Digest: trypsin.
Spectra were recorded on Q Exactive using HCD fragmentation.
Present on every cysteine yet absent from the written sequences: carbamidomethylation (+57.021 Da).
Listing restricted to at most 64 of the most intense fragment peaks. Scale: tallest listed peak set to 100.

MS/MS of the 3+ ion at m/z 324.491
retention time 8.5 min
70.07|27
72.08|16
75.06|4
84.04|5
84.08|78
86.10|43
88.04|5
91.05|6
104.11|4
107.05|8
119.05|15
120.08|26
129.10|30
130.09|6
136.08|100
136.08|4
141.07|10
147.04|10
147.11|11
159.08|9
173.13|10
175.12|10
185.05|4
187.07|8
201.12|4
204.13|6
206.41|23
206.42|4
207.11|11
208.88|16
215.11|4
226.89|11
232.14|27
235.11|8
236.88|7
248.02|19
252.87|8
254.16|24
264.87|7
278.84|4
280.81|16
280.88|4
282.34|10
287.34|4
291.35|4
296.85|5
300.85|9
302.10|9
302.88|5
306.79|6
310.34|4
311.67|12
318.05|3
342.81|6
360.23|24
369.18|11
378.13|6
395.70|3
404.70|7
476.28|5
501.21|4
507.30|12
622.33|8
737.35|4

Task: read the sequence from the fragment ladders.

With a charge of 3+, the precursor at m/z 324.491 amounts to 970.451 Da as a neutral molecule.

For the y series, read from the C-terminus and start from water plus a proton (19.018):
y1 175.12: +156.10 = R
y2 232.14: +57.02 = G
y3 360.23: +128.09 = K
y4 507.30: +147.07 = F
y5 622.33: +115.03 = D
y6 737.35: +115.02 = D
Delta mass, final y ion to intact peptide (MH+): 234.11 = a gap, perhaps A + Y, or F + S, or H + P

That gives [234.11]DDFKGR; these steps do not settle the rest.

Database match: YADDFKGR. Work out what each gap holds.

234.11: YA, 234.100 by calculation
Whole peptide: calculated 970.451 Da, measured 970.451.

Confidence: almost certain, 99%
Annotated peaks:
mz,ion
84.08,immonium K-17
88.04,immonium D
120.08,immonium F
136.08,immonium Y
175.12,y1
207.11,a2
215.11,y2-17
232.14,y2
235.11,b2
254.16,y4^2
302.10,internal-ADD
311.67,y5^2
360.23,y3
369.18,y6^2
395.70,y7-18^2
404.70,y7^2
507.30,y4
622.33,y5
737.35,y6